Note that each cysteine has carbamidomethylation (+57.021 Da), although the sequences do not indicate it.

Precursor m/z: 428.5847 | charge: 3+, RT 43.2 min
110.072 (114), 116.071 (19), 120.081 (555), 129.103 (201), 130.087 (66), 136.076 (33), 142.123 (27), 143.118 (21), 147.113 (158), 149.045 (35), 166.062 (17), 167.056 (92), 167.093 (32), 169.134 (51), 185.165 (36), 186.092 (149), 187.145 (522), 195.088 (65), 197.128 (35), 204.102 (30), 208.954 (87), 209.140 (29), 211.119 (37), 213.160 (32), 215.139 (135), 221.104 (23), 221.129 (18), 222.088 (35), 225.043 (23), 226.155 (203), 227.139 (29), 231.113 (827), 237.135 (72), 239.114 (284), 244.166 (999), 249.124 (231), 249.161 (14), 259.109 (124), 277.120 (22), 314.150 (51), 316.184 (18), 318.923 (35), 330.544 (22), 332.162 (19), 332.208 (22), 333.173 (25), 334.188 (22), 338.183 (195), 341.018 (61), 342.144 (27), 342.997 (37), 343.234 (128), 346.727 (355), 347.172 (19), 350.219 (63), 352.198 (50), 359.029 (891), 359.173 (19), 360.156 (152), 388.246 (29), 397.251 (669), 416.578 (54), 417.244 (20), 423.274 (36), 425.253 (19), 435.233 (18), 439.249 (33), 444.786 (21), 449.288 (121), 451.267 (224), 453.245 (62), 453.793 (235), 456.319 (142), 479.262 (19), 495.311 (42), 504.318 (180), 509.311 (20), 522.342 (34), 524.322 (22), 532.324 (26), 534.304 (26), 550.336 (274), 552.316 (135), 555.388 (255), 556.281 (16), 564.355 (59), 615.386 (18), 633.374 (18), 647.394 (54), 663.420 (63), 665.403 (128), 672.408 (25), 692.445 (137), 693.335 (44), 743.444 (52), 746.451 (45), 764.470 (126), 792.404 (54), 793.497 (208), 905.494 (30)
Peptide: EFTITHVIVPK
Conf.: 0.99
Molecular formula: C61H98N14O16; Monoisotopic mass: 1282.7285 Da; Mass error: +2.9 ppm; Share of listed intensity explained: 63%; Protein: AMSH-like protease (STAMBPL1, Q96FJ0); Position in protein: 305-315; Measured neutral mass: 1282.732 Da; Residues whose order the peaks leave open: E1-F2
Annotated peaks: y1 (147.11), y2 (244.17), y3 (343.23), y4 (456.32), y5 (555.39), y6 (692.45), y6++ (346.73), y7 (793.50), y7++ (397.25), y8++ (453.79), y9++ (504.32), b2 (277.12), y1-H2O (129.10), y1-NH3 (130.09), y2-H2O (226.16), y2-NH3 (227.14), y7-H2O++ (388.25), y8-H2O++ (444.79), y9-H2O++ (495.31), b2-H2O (259.11), b3-H2O (360.16), a2 (249.12), VP-CO internal (169.13), VI-CO internal (185.17), TI-CO internal (187.15), VP internal (197.13), HV-CO internal (209.14), TH-CO internal (211.12), VI internal (213.16), TI internal (215.14), TH-H2O internal (221.10), HV internal (237.14), TH internal (239.11), ITH-H2O internal (334.19), THV internal (338.18), HVI internal (350.22), ITH internal (352.20), HVIV internal (449.29), ITHV internal (451.27), TITH internal (453.25), H immonium (110.07), F immonium (120.08)

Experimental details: Material from Homo sapiens was analysed. Spectra were acquired by HCD fragmentation.